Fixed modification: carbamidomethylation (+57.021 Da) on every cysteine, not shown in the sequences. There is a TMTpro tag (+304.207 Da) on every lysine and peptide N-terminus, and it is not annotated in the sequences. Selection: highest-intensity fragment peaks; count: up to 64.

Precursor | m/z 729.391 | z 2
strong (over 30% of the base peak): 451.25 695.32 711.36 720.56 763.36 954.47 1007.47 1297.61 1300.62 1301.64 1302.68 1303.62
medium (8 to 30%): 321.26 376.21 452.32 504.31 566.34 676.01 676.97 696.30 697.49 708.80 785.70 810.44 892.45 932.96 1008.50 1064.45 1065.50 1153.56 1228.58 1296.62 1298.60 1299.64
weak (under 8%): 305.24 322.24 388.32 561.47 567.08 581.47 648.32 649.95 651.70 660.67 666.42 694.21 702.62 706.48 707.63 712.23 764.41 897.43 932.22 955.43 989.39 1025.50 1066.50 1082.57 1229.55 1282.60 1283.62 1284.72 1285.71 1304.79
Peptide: AQGSDEDK
Assignment confidence: high
Other candidates: none
Elemental formula: C48[13C]14H102N12[15N]4O23
Theoretical neutral mass: 1456.7655 Da
Matched intensity: 49%
Cleavages seen: 7 of 7
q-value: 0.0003
From protein: RNA polymerase-associated protein LEO1 (LEO1, Q8WVC0)
Location: 168-175
Organism: Homo sapiens
Measured neutral mass: 1456.767 Da
Order not shown by the fragments: none
Fragment annotation: 376.21: b1; 451.25: y1; 452.32: y1 isotope; 504.31: b2; 566.34: y2; 648.32: b4; 695.32: y3; 696.30: y3 isotope; 720.56: precursor-H2O 2+; 763.36: b5; 764.41: b5 isotope; 810.44: y4; 892.45: b6; 897.43: y5; 954.47: y6; 955.43: y6 isotope; 989.39: b7-H2O; 1007.47: b7; 1008.50: b7 isotope; 1064.45: y7-H2O; 1065.50: y7-NH3; 1066.50: y7-NH3 isotope; 1082.57: y7

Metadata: Sample source (organism): Homo sapiens. Sample conditions: strain: HEK293; material: streptavidin pulldown of cell lysate; extract: biotinylated proteins (BASU proximity labelling, streptavidin enrichment); mixed conditions: ZIKV sfRNA-BoxB or control RNA motif, Zika virus or mock infection. Cleavage enzyme: trypsin. Fragmentation was carried out by CID, with Q Exactive HF as the instrument. Expect fragment mass errors of up to 0.5 m/z.